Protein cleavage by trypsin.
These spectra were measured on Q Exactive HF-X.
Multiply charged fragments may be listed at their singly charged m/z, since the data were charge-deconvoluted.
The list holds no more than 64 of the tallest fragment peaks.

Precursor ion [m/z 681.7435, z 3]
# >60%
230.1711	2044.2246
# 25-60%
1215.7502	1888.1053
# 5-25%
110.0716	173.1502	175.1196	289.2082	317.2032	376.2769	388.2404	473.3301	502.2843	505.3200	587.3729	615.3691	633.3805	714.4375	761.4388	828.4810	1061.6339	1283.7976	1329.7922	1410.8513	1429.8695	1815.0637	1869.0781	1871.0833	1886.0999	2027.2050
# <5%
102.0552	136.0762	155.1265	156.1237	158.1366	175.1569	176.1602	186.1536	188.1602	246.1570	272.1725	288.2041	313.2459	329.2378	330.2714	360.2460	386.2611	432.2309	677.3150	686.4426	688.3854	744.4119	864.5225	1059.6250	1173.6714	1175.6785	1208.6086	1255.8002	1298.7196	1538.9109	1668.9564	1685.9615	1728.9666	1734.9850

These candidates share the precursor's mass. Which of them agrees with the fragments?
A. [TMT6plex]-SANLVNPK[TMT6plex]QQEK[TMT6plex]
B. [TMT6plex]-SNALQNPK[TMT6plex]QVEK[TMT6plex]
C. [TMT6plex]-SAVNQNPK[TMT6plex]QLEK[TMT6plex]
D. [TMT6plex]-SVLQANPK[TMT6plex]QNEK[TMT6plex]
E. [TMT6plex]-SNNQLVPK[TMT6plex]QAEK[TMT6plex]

Final answer: A, [TMT6plex]-SANLVNPK[TMT6plex]QQEK[TMT6plex]. A count of matched b and y ions gives 14 for A, 6 for B, 6 for C, 4 for D and 4 for E.

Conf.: confident
Assigned peaks:
- imm. E, 102.0552
- whole tag, 230.1711
- a_1, 289.2082
- b_1, 317.2032
- a_2, 360.2460
- y_1, 376.2769
- b_2, 388.2404
- b_3, 502.2843
- y_2, 505.3200
- a_4, 587.3729
- b_4, 615.3691
- y_3, 633.3805
- a_5, 686.4426
- b_5, 714.4375
- y_4-NH3, 744.4119
- y_4, 761.4388
- b_6, 828.4810
- y_6, 1215.7502
- y_7, 1329.7922
- b_9, 1410.8513
- b_10, 1538.9109